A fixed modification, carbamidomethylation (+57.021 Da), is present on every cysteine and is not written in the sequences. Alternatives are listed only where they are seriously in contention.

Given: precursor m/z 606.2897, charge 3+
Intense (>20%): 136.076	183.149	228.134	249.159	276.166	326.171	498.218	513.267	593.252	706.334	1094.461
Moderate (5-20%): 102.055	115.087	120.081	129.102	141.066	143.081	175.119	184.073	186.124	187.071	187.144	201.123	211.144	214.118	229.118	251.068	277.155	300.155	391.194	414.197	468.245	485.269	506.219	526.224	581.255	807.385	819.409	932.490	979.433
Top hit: ADLNVPLDGDTISDDTR (0.99)
Precursor error: -0.8 ppm | Intensity explained: 71% | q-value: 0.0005 | Species: Chlorella vulgaris | Precursor neutral mass: 1815.847 Da | Stretches of unproven order: A1-D2, P6-L7, G9-D10
Labelled peaks: 175.12 [y1]; 183.15 [internal PL-CO]; 186.12 [internal NV-CO]; 187.07 [b2]; 201.12 [internal IS]; 211.14 [internal PL]; 214.12 [internal NV]; 228.13 [internal LN]; 229.12 [internal DL]; 276.17 [y2]; 300.16 [b3]; 326.17 [internal PLD]; 391.19 [y3]; 414.20 [b4]; 485.27 [a5]; 498.22 [internal PLDGD]; 506.22 [y4]; 513.27 [b5]; 593.25 [y5]; 706.33 [y6]; 807.39 [y7]; 979.43 [y9]; 1094.46 [y10]

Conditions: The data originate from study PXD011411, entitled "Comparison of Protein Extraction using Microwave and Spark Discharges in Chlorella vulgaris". Source organism: Chlorella vulgaris. Protein digestion was performed with trypsin. MS instrument: Q Exactive | fragmentation: HCD.